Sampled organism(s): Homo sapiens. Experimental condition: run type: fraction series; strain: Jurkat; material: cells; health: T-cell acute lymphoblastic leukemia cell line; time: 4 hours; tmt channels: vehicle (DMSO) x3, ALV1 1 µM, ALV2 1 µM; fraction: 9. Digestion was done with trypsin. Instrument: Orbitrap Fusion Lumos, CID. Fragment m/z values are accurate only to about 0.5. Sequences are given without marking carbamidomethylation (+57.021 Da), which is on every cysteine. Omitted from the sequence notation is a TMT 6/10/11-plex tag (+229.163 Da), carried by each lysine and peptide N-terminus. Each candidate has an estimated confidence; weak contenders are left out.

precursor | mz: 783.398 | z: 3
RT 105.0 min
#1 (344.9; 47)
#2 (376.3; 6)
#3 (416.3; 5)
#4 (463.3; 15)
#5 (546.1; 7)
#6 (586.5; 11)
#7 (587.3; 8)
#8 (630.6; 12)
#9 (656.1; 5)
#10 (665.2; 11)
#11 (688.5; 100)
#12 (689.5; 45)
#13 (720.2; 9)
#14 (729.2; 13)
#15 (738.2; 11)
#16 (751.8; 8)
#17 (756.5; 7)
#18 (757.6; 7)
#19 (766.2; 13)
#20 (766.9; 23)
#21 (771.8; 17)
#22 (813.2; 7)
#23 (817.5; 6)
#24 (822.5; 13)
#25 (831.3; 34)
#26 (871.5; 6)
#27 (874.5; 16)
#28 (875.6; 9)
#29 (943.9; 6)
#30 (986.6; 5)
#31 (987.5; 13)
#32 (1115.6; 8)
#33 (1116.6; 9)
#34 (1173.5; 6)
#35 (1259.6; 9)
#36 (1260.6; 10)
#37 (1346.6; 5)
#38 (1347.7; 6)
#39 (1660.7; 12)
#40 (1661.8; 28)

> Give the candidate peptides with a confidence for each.
WGLGLDDEGSSQGEPQSK
How sure: 0.99

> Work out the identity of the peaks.
y4: 688.5
y4^2: 344.9
y4 13C: 689.5
b14^2: 831.3
y6: 874.5
y2: 463.3
b13^2: 766.2
b14: 1660.7
b10^2: 630.6
b3: 586.5
b12^2: 738.2
y6 13C: 875.6
b10: 1259.6
b8: 1115.6
b13-18^2: 757.6
b5: 756.5
y1: 376.3
y5: 817.5
b16^2: 943.9
b6: 871.5
b1: 416.3
b7: 986.6
b11: 1346.6

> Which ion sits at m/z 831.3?
The peak at m/z 831.3 is assigned to b14^2, which represents the first 14 residues (WGLGLDDEGSSQGE), charge 2+.

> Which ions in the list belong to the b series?
b1, b3, b5, b6, b7, b8, b10, b11, b12, b13, b14 and b16.

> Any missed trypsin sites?
Zero missed sites.